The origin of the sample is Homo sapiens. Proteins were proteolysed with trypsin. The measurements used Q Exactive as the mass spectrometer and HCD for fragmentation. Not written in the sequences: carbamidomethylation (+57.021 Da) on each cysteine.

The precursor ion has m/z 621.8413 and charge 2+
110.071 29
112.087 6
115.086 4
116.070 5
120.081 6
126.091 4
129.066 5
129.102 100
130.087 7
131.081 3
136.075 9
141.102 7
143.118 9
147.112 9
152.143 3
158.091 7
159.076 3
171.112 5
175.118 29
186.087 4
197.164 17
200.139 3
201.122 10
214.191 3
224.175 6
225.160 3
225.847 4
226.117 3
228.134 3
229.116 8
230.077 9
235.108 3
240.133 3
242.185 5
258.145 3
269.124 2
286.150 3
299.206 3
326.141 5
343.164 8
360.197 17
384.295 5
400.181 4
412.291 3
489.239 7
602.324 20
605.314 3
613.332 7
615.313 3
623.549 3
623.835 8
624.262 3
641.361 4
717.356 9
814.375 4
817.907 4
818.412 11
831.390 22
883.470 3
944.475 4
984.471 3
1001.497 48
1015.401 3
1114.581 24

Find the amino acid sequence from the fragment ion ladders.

For precursor m/z 621.8413 and charge 2+: neutral mass 1241.668 Da.

y series from the C-terminal end, starting value H2O + H+ (19.018):
y1 175.118: +156.100 = R
y3 360.197: +185.079 = a gap consistent with A + N, or G + Q
y4 489.239: +129.042 = E
y5 602.324: +113.085 = L/I
y6 717.356: +115.032 = D
y7 831.390: +114.034 = N
y8 944.475: +113.085 = L/I
y9 1001.497: +57.022 = G
y10 1114.581: +113.084 = L/I
Spacing between the final y ion and MH+: 128.09 = K

The b series is read from the N-terminus and starts from a proton (1.007):
b2 242.185: +241.178 = a gap consistent with K + L/I
b3 299.206: +57.021 = G
b4 412.291: +113.085 = L/I
b6 641.361: +229.070 = a gap consistent with D + N

These steps get as far as KLGLNDLE<gap 185.079>R, leaving the gaps open. I and L are not distinguished.

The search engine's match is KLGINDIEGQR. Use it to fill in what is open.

- GQ: calculated 185.080, observed 185.079
Total: 1241.673 Da calculated, 1241.668 Da from the precursor.

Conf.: 99%
Assigned peaks:
112.09 immonium R-NH3
158.09 y1-NH3
175.12 y1
214.19 a2
224.18 b2-H2O
225.16 b2-NH3
242.19 b2
286.15 y2-NH3
299.21 b3
360.20 y3
384.30 a4
400.18 int(GIND)
412.29 b4
489.24 y4
602.32 y5
613.33 precursor-NH3(2+)
641.36 b6
717.36 y6
831.39 y7
944.48 y8
984.47 y9-NH3
1001.50 y9
1114.58 y10